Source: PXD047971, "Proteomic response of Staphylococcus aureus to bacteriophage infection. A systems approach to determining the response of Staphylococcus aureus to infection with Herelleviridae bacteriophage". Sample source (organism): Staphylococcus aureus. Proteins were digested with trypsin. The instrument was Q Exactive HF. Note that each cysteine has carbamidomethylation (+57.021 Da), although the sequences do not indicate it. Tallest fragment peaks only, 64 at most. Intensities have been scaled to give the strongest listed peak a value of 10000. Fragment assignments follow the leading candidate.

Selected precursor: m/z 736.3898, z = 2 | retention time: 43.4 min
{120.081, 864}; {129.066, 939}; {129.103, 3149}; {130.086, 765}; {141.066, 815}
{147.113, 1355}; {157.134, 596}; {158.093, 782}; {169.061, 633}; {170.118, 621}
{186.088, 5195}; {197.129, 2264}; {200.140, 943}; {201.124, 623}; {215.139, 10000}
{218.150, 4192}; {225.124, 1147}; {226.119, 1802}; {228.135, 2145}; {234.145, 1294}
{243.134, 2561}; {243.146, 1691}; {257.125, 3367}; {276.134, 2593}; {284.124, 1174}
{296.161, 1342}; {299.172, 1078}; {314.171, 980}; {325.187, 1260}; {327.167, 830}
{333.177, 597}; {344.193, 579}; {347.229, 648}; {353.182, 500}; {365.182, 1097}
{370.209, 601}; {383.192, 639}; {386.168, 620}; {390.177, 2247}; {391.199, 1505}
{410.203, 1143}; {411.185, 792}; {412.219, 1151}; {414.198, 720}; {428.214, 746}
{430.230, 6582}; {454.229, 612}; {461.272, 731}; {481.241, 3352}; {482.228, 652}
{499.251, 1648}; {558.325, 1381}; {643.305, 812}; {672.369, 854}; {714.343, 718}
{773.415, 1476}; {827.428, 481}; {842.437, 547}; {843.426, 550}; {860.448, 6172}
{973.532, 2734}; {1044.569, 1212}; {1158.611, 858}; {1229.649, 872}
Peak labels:
147.113	y1 +K
218.150	y2 +A
333.177	y3 +D
430.230	y4 +P
558.325	y5 +K
672.369	y6 +N
773.415	y7 +T
860.448	y8 +S
973.532	y9 +I
1044.569	y10 +A
1158.611	y11 +N
1229.649	y12 +A
243.134	b2 +EI
314.171	b3 +A
428.214	b4 +N
499.251	b5 +A
129.103	y1-H2O
130.086	y1-NH3
200.140	y2-H2O
201.124	y2-NH3
412.219	y4-H2O
842.437	y8-H2O
843.426	y8-NH3
225.124	b2-H2O
296.161	b3-H2O
410.203	b4-H2O
411.185	b4-NH3
481.241	b5-H2O
482.228	b5-NH3
215.139	a2
158.093	internal AN-CO
186.088	internal AN
243.146	internal NK
257.125	internal ANA
284.124	internal PDA
299.172	internal IAN
344.193	internal TNK
370.209	internal IANA
Matches:
1) EIANAISTNKPDAK - confident, 99%
PTMs: none; Chemical formula: C62H106N18O23; Calculated mass: 1470.7678 Da; Explained intensity: 73%; Bond coverage: 12 of 13; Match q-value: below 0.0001; Residues whose order the peaks leave open: E1-I2